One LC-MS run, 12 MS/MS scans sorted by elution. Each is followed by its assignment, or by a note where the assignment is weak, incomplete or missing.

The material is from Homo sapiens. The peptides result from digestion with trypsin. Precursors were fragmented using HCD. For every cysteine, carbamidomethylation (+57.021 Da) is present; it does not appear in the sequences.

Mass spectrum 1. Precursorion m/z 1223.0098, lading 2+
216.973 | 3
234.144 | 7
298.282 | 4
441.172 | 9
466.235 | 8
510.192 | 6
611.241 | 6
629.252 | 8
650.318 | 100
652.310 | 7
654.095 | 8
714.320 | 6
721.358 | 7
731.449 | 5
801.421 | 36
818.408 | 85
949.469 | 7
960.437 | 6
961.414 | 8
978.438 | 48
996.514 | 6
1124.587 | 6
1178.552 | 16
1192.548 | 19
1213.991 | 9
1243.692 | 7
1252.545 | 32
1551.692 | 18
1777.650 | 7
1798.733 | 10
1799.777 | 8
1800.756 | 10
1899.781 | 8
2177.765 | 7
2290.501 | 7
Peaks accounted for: y(6) 650.318, y(8) 818.408, y(9) 978.438, y(15) 1551.692, y(11) 1178.552, y(17) 1798.733, prec-H2O^2 1213.991, b(6)-H2O 441.172, y(9)-NH3 961.414, y(18) 1899.781, y(4) 466.235, b(8)-H2O 629.252, y(2) 234.144, y(7) 721.358, b(19)-H2O 1777.650, y(9)-H2O 960.437
Proposed peptides: {"GGAGN(deam)TSTSCGDSNSICPAPSTMSK": "likely, 65%", "GGAGNTSTSCGDSNSICPAPSTMSK via the M+1 peak": "long shot, 25%"}
Species: Homo sapiens

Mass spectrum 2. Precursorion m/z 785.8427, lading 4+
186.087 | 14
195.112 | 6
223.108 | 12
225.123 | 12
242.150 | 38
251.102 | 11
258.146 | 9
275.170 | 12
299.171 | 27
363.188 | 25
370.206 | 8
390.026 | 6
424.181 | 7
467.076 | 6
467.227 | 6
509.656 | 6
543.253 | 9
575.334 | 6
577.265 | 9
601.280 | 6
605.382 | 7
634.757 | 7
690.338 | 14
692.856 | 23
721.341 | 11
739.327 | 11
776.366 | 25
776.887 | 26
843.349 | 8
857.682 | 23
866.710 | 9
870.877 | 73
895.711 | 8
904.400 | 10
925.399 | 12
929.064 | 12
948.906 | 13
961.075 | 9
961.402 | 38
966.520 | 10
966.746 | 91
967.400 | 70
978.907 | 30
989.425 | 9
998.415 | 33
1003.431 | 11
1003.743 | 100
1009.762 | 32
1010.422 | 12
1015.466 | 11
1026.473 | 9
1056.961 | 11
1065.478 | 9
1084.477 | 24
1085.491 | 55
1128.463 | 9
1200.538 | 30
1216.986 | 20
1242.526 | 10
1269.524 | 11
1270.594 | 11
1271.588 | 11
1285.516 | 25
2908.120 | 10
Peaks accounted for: y(23)^3 966.746, y(13)^2 870.877, b(2) 242.150, b(24)^3 998.415, y(15)^2 978.907, y(3) 363.188, y(20)^2 1285.516, b(9) 1084.477, y(19)^2 1216.986, b(8)-NH3 1010.422, b(2)-NH3 225.123, y(17)^2 1056.961, y(7) 904.400, y(18)-NH3^2 1128.463, y(2)-H2O 258.146
Proposed peptides: {"IQNTLHCCGVTDYRDWTDTNYYSEK via the M+1 peak": "very likely, 85%", "another sequence or form": "long shot, 15%"}
Theoretical neutral mass: 3138.3447 Da
Species: Homo sapiens
Order taken from the database: I1-Q2, N3-L5, T11-D12, Y13-D18, T19-Y22, S23-E24

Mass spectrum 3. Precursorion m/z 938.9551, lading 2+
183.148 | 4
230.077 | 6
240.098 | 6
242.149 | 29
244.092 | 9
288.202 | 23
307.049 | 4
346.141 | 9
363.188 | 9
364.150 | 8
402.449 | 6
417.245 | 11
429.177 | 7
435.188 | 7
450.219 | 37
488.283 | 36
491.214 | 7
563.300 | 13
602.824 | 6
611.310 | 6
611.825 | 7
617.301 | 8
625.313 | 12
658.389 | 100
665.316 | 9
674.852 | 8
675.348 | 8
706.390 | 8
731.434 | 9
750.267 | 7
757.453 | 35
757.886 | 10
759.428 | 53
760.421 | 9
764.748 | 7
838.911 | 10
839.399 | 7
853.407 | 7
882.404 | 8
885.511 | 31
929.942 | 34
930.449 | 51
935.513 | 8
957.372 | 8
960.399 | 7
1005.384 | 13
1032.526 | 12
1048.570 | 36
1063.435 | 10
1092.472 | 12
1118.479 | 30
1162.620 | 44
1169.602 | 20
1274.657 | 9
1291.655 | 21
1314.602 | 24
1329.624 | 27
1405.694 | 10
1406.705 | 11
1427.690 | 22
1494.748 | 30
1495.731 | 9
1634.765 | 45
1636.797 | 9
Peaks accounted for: y(6) 658.389, prec-NH3^2 13C 930.449, y(14) 1634.765, y(10) 1162.620, y(9) 1048.570, y(4) 488.283, y(7) 757.453, prec-NH3^2 929.942, y(8) 885.511, b(2) 242.149, y(2) 288.202, y(11) 1291.655, y(12) 13C 1406.705, y(3) 417.245, y(12) 1405.694, y(11)-NH3 1274.657, int QD 244.092, int DN 230.077
Proposed peptides: {"IQDNNENYQVGLAELR via the M+1 peak": "likely, 75%", "IQDN(deam)NENYQVGLAELR": "long shot, 5%", "another sequence or form": "long shot, 20%"}
Species: Homo sapiens

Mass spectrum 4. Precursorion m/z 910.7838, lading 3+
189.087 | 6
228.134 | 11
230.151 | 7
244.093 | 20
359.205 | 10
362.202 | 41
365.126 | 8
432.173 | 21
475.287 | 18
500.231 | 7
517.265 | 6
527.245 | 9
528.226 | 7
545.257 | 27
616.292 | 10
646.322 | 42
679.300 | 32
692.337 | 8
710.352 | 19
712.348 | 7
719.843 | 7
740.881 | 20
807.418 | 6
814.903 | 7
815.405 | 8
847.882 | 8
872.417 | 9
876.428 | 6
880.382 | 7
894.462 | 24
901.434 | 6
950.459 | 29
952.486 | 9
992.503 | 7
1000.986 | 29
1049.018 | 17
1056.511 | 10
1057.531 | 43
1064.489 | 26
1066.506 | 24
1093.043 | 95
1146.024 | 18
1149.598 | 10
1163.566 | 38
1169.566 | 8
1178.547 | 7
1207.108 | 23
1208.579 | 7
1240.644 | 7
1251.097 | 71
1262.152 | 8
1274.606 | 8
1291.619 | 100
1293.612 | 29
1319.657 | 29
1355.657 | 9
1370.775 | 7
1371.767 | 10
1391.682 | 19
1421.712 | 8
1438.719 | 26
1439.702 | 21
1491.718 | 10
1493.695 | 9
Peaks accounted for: y(12) 1291.619, y(21)^2 1093.043, y(20)^2 1057.531, y(12)^2 646.322, y(3) 362.202, y(18)^2 950.459, y(19)^2 1000.986, b(5) 545.257, b(14) 1438.719, y(10) 1066.506, y(8) 894.462, b(4) 432.173, int EN 244.093, y(4) 475.287, y(20)-NH3^2 1049.018, int NL 228.134, b(6) 616.292, y(22)^2 1149.598, y(14) 1491.718, b(5)-H2O 527.245, y(16)^2 872.417, y(15)^2 13C 815.405, y(12)-NH3 1274.606, b(5)-NH3 528.226, y(15)^2 814.903, b(7)-NH3 712.348, b(2) 189.087
Proposed peptides: {"TSENLALTGVDHSLPQDGSNAFISQK via the M+1 peak": "very likely, 90%"}
Theoretical neutral mass: 2728.3304 Da
Species: Homo sapiens
Order taken from the database: T1-S2, E3-N4, G9-V10, S13-L14, P15-Q16, D17-G18, S19-F22, S24-K26

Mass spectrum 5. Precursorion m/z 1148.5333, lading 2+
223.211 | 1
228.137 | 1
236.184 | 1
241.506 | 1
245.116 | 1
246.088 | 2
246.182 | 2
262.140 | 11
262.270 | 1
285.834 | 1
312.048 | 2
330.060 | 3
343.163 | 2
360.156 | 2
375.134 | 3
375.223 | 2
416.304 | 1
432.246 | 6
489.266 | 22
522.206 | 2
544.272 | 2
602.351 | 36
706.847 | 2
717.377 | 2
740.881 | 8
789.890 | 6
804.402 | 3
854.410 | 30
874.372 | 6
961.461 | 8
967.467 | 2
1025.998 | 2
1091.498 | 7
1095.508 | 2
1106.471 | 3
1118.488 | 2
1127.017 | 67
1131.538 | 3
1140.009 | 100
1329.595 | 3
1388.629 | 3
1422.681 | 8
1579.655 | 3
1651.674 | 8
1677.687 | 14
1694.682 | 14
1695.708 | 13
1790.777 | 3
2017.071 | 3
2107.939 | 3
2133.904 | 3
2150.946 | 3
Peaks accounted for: prec-NH3^2 1140.009, y(6) 602.351, y(15)^2 854.410, y(5) 489.266, b(14) 1694.682, b(14)-NH3 1677.687, y(2) 262.140, y(13) 1422.681, y(17)^2 961.461, y(19)^2 1091.498, y(4) 432.246, b(7) 874.372, y(14)^2 789.890, b(3) 375.134, b(11) 1329.595, b(13) 1579.655, b(15)-NH3 1790.777, y(8) 804.402, y(18)^2 1025.998, y(7) 717.377, y(3) 375.223, int DIGG 343.163, y(9) 967.467, b(2) 246.088, int MEV 360.156, y(2)-NH3 245.116
Proposed peptides: {"(carb)-AMEVDERPTEQYSDIGGLDK": "near certain, 99%"}
Theoretical neutral mass: 2295.0325 Da
Mass error: +8.5 ppm
Species: Homo sapiens
Order taken from the database: V4-D5, P8-Q11, D19-K20

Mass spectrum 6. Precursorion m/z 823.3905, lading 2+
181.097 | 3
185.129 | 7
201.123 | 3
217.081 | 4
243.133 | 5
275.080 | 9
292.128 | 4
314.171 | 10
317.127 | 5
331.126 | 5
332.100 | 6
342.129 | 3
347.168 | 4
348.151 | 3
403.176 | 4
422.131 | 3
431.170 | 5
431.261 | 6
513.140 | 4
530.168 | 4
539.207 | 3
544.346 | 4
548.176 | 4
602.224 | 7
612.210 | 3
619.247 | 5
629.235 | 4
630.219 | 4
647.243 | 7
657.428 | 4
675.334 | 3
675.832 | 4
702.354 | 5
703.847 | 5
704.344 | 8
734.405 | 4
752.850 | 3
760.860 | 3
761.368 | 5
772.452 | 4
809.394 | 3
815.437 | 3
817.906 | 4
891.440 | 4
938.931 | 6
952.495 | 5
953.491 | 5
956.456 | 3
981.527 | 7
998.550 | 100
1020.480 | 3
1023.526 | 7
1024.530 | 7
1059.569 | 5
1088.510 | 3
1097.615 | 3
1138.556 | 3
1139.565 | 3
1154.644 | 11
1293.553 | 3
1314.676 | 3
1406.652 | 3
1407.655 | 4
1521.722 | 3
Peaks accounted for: y(9) 998.550, y(11) 1154.644, int NC 275.080, b(6) 647.243, y(9)-NH3 981.527, int NCG 332.100, y(4) 431.261, int CGV 317.127, b(3) 331.126, a(6) 619.247, int NCGV 431.170, y(5) 544.346, y(7) 772.452, b(6)-NH3 630.219, y(6) 657.428, b(2) 217.081, b(5)-H2O 530.168, b(5) 548.176, b(6)-H2O 629.235, int PED 342.129, y(10) 1097.615, y(12) 1314.676
Proposed peptides: {"SENCGVPEDLLNGLK via the M+1 peak": "very likely, 90%"}
Theoretical neutral mass: 1643.7825 Da
Species: Homo sapiens
Order taken from the database: S1-E2, P7-E8, N12-K15

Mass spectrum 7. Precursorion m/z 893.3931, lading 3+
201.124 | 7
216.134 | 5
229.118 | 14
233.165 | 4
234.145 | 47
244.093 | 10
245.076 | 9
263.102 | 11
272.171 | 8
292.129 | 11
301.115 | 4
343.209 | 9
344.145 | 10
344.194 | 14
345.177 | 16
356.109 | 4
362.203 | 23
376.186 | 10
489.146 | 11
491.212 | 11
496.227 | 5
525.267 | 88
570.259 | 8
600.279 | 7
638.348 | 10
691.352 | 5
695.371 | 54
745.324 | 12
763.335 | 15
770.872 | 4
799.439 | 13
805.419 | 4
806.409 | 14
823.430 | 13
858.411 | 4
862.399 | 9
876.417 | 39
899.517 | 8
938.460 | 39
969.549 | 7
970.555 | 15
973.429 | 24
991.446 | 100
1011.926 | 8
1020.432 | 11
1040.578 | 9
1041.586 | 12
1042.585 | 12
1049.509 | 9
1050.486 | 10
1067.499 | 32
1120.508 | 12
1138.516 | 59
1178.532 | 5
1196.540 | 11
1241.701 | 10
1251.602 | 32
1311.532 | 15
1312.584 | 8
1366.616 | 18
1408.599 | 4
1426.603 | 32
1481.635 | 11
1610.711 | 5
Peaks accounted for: b(8) 991.446, y(4) 525.267, b(9) 1138.516, y(6) 695.371, y(2) 234.145, b(7) 876.417, y(8) 938.460, y(12) 1426.603, y(9) 1067.499, b(10) 1251.602, b(8)-H2O 973.429, y(3) 362.203, b(11) 1366.616, y(3)-NH3 345.177, b(6) 763.335, int LD 229.118, y(7)-NH3 806.409, y(3)-H2O 344.194, y(7) 823.430, b(9)-H2O 1120.508, b(6)-H2O 745.324, b(12) 1481.635, b(5)-NH3^2 292.129, int DDEE 489.146, int DFLD 491.212, int DF 263.102, y(10) 1196.540, b(17)^2 1020.432, int DQ 244.093, int LDF 376.186, int LDD 344.145, y(5) 638.348, int DE 245.076, int LD-CO 201.124, b(5) 600.279, b(8)^2 496.227, y(10)-H2O 1178.532, b(13) 1610.711, y(2)-H2O 216.134, y(7)-H2O 805.419, b(7)-H2O 858.411, y(12)-H2O 1408.599, int DQG 301.115
Proposed peptides: {"EAQRDYLDFLDDEEDQGIYQSK via the M+1 peak": "very likely, 90%"}
Theoretical neutral mass: 2676.1827 Da
Species: Homo sapiens
Order taken from the database: E1-D5, S21-K22

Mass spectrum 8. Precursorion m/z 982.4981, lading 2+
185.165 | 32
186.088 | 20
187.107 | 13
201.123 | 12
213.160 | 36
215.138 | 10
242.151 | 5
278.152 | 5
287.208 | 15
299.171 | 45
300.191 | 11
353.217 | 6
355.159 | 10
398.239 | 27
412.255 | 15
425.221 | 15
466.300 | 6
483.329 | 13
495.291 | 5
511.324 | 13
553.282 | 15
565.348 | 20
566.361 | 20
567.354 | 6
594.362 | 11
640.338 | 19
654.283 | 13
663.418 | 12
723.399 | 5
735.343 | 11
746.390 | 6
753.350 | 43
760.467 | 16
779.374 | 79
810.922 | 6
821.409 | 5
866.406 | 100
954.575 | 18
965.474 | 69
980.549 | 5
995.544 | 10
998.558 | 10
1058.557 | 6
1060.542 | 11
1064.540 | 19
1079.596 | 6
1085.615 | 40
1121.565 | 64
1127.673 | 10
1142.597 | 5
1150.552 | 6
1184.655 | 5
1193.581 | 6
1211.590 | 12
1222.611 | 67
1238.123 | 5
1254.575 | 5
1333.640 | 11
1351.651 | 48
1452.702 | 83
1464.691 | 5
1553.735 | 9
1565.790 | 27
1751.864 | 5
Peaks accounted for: y(7) 866.406, y(13) 1452.702, y(6) 779.374, y(8) 965.474, y(11) 1222.611, y(10) 1121.565, y(12) 1351.651, int LGQ 299.171, b(2) 213.160, a(2) 185.165, y(14) 1565.790, b(4) 398.239, int GQ 186.088, y(9) 1064.540, y(3) 425.221, y(4) 553.282, int LGQL 412.255, b(5) 511.324, a(5) 483.329, b(6)-H2O 594.362, y(12)-H2O 1333.640, int LT 215.138, int PEQ 355.159, b(10) 998.558, b(7)-H2O 723.399, y(2) 278.152, b(12) 1184.655, int QL 242.151
Proposed peptides: {"VLGQLTETGVVSPEQFMK via the M+1 peak": "very likely, 90%"}
Theoretical neutral mass: 1962.0132 Da
Species: Homo sapiens
Order taken from the database: V1-L2, G3-Q4, P13-E14, M17-K18
Another precursor seems to contribute: SVLLGVDLGSMDEEEEIATPPPPPPPKK [z=3] - b(2) 187.107, b(3) 300.191, y(5) 566.361, y(6) 663.418, y(7) 760.467, y(9) 954.575

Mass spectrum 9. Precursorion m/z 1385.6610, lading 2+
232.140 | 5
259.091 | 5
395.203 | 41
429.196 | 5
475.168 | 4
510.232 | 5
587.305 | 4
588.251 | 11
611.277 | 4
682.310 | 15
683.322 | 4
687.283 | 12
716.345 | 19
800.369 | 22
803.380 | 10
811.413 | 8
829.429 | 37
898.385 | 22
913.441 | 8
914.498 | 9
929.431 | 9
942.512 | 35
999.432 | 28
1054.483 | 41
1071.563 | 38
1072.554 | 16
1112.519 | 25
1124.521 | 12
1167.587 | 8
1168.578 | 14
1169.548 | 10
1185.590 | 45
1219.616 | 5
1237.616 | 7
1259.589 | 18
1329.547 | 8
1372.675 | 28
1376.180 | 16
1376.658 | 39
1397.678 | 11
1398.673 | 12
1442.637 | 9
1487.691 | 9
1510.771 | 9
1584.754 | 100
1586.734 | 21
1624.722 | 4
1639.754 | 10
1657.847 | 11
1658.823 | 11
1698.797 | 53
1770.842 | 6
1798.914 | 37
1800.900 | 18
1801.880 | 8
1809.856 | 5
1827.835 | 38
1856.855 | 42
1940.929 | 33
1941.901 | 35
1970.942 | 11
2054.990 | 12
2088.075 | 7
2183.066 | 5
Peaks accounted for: y(14) 1584.754, y(15) 1698.797, b(10) 1185.590, y(3) 395.203, prec-NH3^2 1376.658, b(9) 1071.563, y(16) 1827.835, b(7) 829.429, b(8) 942.512, y(17) 1940.929, y(12) 1372.675, y(9) 999.432, y(10) 1112.519, y(8) 898.385, b(6) 716.345, y(11) 1259.589, prec-H2O^2 1376.180, y(6) 682.310, b(10)-NH3 1168.578, b(12) 13C 1398.673, b(12) 1397.678, b(14) 1657.847, y(13) 1487.691, b(13) 1510.771, b(10)-H2O 1167.587, b(7)-H2O 811.413, y(19) 2183.066, y(4) 510.232, int EE 259.091, y(2) 232.140, b(5) 587.305, y(5) 611.277, int SEEE 475.168
Proposed peptides: {"KLSEEEILENPDLFLTSEATDYGR via the M+1 peak": "very likely, 90%"}
Theoretical neutral mass: 2768.3392 Da
Species: Homo sapiens
Order taken from the database: K1-E5, S17-E18, G23-R24

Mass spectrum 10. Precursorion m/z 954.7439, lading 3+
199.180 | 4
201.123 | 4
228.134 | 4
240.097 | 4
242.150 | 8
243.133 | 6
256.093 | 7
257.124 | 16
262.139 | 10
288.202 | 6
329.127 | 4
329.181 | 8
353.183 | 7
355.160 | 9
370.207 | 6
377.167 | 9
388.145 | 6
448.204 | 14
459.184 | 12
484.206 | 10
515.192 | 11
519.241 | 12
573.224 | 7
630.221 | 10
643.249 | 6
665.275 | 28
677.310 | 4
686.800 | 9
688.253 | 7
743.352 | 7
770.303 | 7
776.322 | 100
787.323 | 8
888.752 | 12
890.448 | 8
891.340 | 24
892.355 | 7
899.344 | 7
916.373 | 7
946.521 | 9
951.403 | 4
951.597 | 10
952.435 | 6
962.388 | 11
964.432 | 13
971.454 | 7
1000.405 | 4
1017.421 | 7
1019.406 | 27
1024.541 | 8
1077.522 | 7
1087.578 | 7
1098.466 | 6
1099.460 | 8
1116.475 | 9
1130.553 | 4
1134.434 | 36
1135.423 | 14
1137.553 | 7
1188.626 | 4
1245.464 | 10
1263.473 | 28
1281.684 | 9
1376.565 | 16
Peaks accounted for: y(7) 776.322, y(11) 1134.434, y(12) 1263.473, y(10) 1019.406, y(8) 891.340, int QQ 257.124, y(13) 1376.565, y(4) 448.204, y(18)-H2O^2 964.432, b(5) 459.184, y(5) 519.241, int PCAAD 515.192, y(9) 962.388, y(12)-H2O 1245.464, int PCAADD 630.221, y(2) 262.139, b(11) 1116.475, y(3) 377.167, b(11)-NH3 1099.460, int TVQ 329.181, b(8) 787.323, int QL 242.150, b(3)-H2O 256.093, b(9) 916.373, b(10) 1017.421, b(8)-NH3 770.303, b(7) 688.253, b(9)-NH3 899.344, b(6) 573.224, b(4) 388.145, int LE 243.133, int QQL 370.207, b(11)-H2O 1098.466, int TV 201.123, int VQ 228.134, int PCA 329.127
Proposed peptides: {"DSANANDVETVQQLLEDGADPCAADDK via the M+1 peak": "likely, 80%", "another sequence or form": "long shot, 20%"}

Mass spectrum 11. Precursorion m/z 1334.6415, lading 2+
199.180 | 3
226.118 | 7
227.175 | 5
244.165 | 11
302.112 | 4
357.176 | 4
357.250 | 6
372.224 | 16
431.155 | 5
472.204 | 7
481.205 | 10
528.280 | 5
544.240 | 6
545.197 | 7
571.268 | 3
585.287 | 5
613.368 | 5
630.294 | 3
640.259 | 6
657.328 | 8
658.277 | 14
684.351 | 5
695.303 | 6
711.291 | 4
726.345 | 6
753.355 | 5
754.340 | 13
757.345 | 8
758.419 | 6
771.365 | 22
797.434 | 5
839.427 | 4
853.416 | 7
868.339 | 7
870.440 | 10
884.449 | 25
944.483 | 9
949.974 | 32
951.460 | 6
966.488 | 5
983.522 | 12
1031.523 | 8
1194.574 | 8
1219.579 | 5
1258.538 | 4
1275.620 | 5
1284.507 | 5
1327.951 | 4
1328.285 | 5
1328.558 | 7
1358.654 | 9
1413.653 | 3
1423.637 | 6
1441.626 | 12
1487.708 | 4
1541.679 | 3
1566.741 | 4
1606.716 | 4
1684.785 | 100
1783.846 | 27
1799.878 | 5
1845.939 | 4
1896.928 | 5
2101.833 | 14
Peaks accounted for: y(15) 1684.785, y(16) 1783.846, b(7) 884.449, b(6) 771.365, b(6)-NH3 754.340, b(8) 983.522, y(2) 244.165, y(8)-NH3 870.440, y(9) 944.483, y(10) 1031.523, b(5) 657.328, y(11) 1194.574, int DENI 472.204, int WDEN 545.197, int IWDE 544.240, y(7) 758.419, y(3) 357.250, int WDE 431.155, b(6)-H2O 753.355, y(17) 1896.928, b(2) 227.175, b(8)-NH3 966.488, b(4) 528.280, int ENI 357.176, int WD 302.112, a(2) 199.180
Proposed peptides: {"IIWDENIVPTEYYSGEGCLALPK via the M+1 peak": "very likely, 90%"}
Theoretical neutral mass: 2666.2938 Da
Species: Homo sapiens
Order taken from the database: W3-D4, P9-Y12, G15-E16, G17-A20, P22-K23

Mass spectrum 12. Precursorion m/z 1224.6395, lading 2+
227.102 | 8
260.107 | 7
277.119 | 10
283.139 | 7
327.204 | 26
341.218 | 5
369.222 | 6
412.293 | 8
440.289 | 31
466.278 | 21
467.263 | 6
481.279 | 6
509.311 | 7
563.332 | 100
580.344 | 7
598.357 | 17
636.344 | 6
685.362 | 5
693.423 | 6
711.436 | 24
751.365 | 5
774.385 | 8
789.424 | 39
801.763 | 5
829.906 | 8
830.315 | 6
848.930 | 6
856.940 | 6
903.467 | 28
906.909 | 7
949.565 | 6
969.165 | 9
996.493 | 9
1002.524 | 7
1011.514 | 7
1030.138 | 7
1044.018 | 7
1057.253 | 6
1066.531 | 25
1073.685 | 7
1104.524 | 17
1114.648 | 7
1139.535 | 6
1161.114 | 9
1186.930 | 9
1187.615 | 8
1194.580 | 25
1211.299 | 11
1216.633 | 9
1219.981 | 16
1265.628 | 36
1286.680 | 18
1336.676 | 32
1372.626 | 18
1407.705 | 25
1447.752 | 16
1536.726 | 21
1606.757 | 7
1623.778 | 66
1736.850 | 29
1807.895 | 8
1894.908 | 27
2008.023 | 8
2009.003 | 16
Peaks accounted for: y(5) 563.332, y(15) 1623.778, y(7) 789.424, y(11) 1265.628, y(12) 1336.676, b(5) 440.289, y(16) 1736.850, y(8) 903.467, y(18) 1894.908, int LGGV 327.204, y(10) 1194.580, y(9) 1066.531, y(13) 1407.705, b(8) 711.436, y(14) 1536.726, y(4) 466.278, int PE 227.102, y(17) 1807.895, a(5) 412.293, y(19) 2008.023, y(15)-NH3 1606.757, y(3) 369.222, b(8)-H2O 693.423, b(4) 341.218
Proposed peptides: {"ILGGVISAISEAAAQYNPEPPPPR via the M+1 peak": "very likely, 90%"}
Theoretical neutral mass: 2446.2856 Da
Species: Homo sapiens
Order taken from the database: I1-G4, P18-E19, P22-R24